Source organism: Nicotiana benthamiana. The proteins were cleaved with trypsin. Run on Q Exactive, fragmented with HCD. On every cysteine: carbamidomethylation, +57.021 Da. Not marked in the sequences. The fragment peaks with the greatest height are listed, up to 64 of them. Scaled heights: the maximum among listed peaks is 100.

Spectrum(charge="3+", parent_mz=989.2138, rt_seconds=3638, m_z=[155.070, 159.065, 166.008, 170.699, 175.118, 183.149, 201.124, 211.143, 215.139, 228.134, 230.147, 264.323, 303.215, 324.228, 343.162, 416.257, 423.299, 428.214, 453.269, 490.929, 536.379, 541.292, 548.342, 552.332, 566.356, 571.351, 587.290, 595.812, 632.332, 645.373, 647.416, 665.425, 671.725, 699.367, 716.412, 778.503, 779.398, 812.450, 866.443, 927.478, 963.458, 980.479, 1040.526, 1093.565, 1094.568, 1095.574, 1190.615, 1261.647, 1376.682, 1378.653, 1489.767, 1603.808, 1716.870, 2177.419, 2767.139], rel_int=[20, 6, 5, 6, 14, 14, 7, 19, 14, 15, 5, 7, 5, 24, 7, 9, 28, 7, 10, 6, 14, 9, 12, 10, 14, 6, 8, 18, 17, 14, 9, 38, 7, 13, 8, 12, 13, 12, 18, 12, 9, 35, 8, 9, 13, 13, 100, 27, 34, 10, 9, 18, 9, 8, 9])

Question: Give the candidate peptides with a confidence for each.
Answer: EIPLLVLPSSSLLNLDAPLNSFTDLQR
Probability correct: 0.99

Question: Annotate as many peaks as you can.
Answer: 175.118: y1; 183.149: int(IP-CO); 201.124: int(SL); 211.143: int(IP); 215.139: a2; 228.134: int(LN); 324.228: int(IPL); 343.162: int(NLD); 416.257: y3; 423.299: int(PLLV); 453.269: b4; 536.379: int(PLLVL); 548.342: b5-H2O; 566.356: b5; 587.290: y10-NH3++; 595.812: y10++; 632.332: y5; 647.416: b6-H2O; 665.425: b6; 778.503: b7; 779.398: y6; 866.443: y7; 963.458: y8-NH3; 980.479: y8; 1093.565: y9; 1094.568: y20++; 1190.615: y10; 1261.647: y11; 1376.682: y12; 1489.767: y13; 1603.808: y14; 1716.870: y15

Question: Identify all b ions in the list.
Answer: b4, b5, b6 and b7.

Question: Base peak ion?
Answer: m/z 1190.615 represents y10, namely the last 10 residues (PLNSFTDLQR), charge 1+.

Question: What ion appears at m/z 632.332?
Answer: What appears at m/z 632.332 is y5, namely the last 5 residues (TDLQR), charge 1+.

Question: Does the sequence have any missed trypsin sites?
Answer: None were missed.